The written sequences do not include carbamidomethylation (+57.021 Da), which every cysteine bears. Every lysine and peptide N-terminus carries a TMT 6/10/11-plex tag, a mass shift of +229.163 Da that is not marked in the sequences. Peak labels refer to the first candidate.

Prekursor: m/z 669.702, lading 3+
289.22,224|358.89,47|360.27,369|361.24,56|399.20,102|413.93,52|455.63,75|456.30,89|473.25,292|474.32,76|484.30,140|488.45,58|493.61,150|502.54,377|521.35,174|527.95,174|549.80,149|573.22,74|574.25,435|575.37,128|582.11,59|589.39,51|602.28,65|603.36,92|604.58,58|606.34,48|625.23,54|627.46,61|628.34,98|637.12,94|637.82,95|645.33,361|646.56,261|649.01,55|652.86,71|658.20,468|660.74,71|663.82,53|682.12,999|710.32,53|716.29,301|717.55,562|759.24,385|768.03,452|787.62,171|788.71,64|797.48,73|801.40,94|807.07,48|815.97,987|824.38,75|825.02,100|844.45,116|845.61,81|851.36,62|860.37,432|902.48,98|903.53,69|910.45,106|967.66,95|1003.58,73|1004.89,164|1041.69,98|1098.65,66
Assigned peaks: 289.22 y2 +NR; 360.27 y3 +A; 473.25 y4 +L; 574.25 y5 +T; 645.33 y6 +A; 716.29 y7 +A; 844.45 y8 +Q; 456.30 b2 +LL; 603.36 b3 +F; 787.62 b5 +LA; 902.48 b6 +D; 1003.58 b7 +T; 682.12 b10++ +CQA; 717.55 b11++ +A; 768.03 b12++ +T; 860.37 b14++ +LA; 627.46 y6-H2O; 628.34 y6-NH3; 502.54 y9++ or b7++; 663.82 prec-H2O+++; 361.24 y3 isotope; 474.32 y4 isotope; 788.71 b5 isotope; 845.61 y8 isotope; 903.53 b6 isotope
Leading candidate: LLFLADTCQAATLANR (near certain)
PTMs: only the fixed ones; Chemical formula: C85[13C]4H148N23[15N]O26S; Monoisotopic mass: 2006.0822 Da; Bonds covered: 12 of 15; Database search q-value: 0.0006; Protein match: GPI-anchor transamidase (PAPYR_872, A0ABQ8UTW1); Protein positions: 187-202; Precursor neutral mass: 2006.084 Da; Order not fixed by the main ion series: L1-L2, L4-A5, N15-R16

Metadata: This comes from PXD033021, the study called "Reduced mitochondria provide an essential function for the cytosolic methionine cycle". Material from Paratrimastix pyriformis was analysed. The sample: material: cells; tmt channels: differential centrifugation subcellular fractions (LOPIT). Digestion enzyme: trypsin. MS/MS on Orbitrap Fusion, fragmentation by CID. Fragment m/z values are accurate only to about 0.5.